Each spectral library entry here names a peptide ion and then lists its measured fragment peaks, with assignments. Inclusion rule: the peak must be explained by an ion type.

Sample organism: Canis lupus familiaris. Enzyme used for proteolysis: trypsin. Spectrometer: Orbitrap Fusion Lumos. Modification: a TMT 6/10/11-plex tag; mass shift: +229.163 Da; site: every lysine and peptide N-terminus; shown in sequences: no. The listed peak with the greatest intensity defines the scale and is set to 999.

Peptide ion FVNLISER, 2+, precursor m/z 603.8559
158.092 113 y(1)-NH3
175.118 715 y(1)
230.170 873 intact tag
349.243 158 a(1)
374.168 186 y(3)-NH3
377.238 345 b(1)
476.305 311 b(2)
590.350 999 b(3)
617.368 117 y(5)
675.441 353 a(4)
703.434 706 b(4)
731.405 292 y(6)
816.517 277 b(5)
830.472 345 y(7)
1032.586 176 b(7)
Confidence: secure, 99%